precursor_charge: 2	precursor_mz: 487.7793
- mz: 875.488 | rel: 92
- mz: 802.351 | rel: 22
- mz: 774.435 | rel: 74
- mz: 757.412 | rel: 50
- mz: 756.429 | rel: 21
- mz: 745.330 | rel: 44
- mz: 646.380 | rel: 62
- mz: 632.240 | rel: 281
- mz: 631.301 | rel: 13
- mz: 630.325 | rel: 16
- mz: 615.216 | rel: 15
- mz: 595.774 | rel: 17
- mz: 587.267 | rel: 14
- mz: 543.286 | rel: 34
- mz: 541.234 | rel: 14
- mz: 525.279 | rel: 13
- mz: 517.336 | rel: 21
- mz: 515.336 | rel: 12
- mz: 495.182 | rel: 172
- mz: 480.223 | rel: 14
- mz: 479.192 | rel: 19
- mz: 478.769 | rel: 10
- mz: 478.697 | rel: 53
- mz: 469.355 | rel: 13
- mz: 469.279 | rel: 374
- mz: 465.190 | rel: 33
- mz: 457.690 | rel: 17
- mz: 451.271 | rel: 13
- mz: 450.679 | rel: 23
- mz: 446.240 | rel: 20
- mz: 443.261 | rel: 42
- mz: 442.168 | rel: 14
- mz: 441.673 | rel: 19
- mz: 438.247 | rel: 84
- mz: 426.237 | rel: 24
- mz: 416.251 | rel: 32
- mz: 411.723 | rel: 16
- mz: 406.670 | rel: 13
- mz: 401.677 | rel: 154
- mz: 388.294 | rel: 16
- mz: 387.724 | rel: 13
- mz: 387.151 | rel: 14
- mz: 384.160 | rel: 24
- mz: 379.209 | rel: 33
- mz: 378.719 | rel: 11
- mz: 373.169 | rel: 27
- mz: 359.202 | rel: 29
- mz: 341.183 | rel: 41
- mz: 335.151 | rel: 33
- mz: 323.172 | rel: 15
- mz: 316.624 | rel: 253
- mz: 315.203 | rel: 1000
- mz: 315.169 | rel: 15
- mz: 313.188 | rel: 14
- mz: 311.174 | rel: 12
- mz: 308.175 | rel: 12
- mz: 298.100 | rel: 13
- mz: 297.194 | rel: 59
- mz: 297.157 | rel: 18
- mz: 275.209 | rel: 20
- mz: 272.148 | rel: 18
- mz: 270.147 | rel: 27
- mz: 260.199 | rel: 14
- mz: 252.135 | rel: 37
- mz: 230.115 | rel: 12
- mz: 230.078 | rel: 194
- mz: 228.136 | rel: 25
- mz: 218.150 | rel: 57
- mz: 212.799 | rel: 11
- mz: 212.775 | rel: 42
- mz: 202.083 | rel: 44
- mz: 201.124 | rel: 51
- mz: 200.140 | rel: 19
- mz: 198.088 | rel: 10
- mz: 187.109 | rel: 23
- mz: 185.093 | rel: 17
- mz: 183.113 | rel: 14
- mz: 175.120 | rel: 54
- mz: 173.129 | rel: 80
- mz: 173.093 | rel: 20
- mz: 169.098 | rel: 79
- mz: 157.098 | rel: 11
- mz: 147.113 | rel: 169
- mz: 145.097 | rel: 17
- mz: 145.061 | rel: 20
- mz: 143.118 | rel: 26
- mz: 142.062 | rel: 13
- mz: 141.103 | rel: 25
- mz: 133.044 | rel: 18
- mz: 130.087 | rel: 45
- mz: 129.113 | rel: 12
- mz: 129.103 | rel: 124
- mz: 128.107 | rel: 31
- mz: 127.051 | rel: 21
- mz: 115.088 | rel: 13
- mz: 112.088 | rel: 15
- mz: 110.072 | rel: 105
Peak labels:
| m/z | ion |
|---|---|
| 147.113 | y1 +K |
| 275.209 | y2 +K |
| 388.294 | y3 +I |
| 517.336 | y4 +E |
| 646.380 | y5 +E |
| 774.435 | y6 +Q |
| 387.724 | y6^2+ |
| 875.488 | y7 +T |
| 438.247 | y7^2+ |
| 201.124 | b2 +VT |
| 587.267 | b5 +QEE |
| 129.103 | y1-H2O |
| 130.087 | y1-NH3 |
| 756.429 | y6-H2O |
| 757.412 | y6-NH3 |
| 378.719 | y6-H2O^2+ |
| 379.209 | y6-NH3^2+ |
| 183.113 | b2-H2O |
| 311.174 | b3-H2O |
| 173.129 | a2 |
| 478.769 | prec-H2O^2+ |
Assignment: VTQEEIKK
Posterior probability: 0.99
Also possible: -
Modifications: none
Molecular formula: C42H75N11O15
Monoisotopic mass: 973.5444 Da
Order not fixed by the main ion series: none

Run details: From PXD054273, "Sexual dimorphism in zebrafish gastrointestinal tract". Biological source: Danio rerio. The sample: material: gastrointestinal tract. Proteolytic enzyme: trypsin. Recorded with HCD fragmentation (instrument: Q Exactive HF).